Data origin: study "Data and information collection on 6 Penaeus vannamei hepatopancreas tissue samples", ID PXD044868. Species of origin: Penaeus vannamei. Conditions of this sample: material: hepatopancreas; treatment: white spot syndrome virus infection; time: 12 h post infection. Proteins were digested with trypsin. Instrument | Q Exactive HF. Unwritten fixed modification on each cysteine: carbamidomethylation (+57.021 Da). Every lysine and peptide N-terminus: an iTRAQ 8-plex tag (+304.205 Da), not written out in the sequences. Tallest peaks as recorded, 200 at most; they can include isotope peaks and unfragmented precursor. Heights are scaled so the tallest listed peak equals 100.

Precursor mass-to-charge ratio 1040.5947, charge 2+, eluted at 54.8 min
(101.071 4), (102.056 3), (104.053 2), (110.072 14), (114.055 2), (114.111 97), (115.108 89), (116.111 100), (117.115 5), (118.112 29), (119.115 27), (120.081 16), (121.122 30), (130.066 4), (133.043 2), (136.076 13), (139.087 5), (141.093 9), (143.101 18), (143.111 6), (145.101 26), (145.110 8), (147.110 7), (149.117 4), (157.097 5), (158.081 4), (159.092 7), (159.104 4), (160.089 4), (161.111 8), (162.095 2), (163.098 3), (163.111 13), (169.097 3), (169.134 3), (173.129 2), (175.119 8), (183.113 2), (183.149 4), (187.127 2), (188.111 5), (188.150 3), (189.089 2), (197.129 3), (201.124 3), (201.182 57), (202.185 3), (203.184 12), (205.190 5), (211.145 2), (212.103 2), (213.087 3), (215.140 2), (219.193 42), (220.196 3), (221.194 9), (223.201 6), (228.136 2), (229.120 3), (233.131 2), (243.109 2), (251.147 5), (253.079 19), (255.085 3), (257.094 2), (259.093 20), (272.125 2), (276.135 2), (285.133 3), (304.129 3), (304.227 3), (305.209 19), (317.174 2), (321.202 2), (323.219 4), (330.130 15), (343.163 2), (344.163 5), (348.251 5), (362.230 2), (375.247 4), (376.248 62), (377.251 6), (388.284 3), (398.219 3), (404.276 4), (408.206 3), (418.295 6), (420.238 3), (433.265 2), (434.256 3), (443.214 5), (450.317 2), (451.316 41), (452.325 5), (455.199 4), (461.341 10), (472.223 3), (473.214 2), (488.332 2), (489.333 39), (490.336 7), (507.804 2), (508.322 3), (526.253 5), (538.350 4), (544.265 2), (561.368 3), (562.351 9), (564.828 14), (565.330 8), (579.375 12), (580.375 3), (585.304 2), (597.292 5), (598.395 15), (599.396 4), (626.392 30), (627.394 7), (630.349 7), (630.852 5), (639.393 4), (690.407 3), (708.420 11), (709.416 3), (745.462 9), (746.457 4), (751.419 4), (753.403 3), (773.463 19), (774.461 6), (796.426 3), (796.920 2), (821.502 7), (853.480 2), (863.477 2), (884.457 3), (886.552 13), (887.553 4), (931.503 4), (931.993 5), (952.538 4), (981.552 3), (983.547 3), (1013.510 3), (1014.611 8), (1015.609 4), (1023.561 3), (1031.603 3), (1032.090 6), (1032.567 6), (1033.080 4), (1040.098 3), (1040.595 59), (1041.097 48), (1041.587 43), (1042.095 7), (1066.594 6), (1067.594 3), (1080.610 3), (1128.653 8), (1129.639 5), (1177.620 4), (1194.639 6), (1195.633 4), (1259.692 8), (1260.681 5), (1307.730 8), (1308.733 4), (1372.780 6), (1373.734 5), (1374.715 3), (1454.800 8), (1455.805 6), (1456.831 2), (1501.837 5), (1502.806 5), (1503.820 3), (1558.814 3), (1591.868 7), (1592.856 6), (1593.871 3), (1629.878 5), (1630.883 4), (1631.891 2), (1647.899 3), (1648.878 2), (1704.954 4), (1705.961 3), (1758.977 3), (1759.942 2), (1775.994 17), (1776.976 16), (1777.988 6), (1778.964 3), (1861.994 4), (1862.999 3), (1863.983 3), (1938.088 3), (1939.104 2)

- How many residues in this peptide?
  12 residues long.

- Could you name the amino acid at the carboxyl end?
  Lysine, symbol K.

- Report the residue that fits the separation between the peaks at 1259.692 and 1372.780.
  The residue mass of leucine or isoleucine (L/I) is 113.084, which matches the gap of 113.088.

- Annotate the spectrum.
  451.316 y1 | 579.375 y2 | 708.420 y3 | 821.502 y4 | 952.538 y5 | 1066.594 y6 | 1194.639 y7 | 1307.730 y8 | 1454.800 y9 | 1591.868 y10 | 796.426 y10^2 | 1704.954 y11 | 376.248 b1 | 489.333 b2 | 626.392 b3 | 773.463 b4 | 886.552 b5 | 1014.611 b6 | 507.804 b6^2 | 1128.653 b7 | 564.828 b7^2 | 1259.692 b8 | 630.349 b8^2 | 1372.780 b9 | 1501.837 b10 | 751.419 b10^2 | 1629.878 b11 | 561.368 y2-18 | 562.351 y2-17 | 690.407 y3-18 | 1177.620 y7-17 | 348.251 a1 | 461.341 a2 | 598.395 a3 | 1031.603 p-18^2 | 1032.090 p-17^2 | 1040.595 p^2 | 243.109 internal QN | 285.133 internal HF | 398.219 internal LHF | 101.071 immonium Q | 102.056 immonium E | 104.053 immonium M | 110.072 immonium H | 114.111 reporter ion | 115.108 reporter ion | 116.111 reporter ion | 117.115 reporter ion | 118.112 reporter ion | 119.115 reporter ion | 121.122 reporter ion | 377.251 b1 13C | 490.336 b2 13C | 565.330 b7^2 13C | 580.375 y2 13C | 599.396 a3 13C | 627.394 b3 13C | 630.852 b8^2 13C | 774.461 b4 13C | 887.553 b5 13C | 1015.609 b6 13C | 1041.097 p^2 13C | 1067.594 y6 13C | 1195.633 y7 13C | 1308.733 y8 13C | 1455.805 y9 13C | 1630.883 b11 13C | 1631.891 b11 13C2 | 1705.961 y11 13C

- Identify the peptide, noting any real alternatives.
  ALHFLQNMLEQK
Probability: 99%
Alternatives: n/a

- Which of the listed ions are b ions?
  b1, b2, b3, b4, b5, b6, b7, b8, b9, b10 and b11.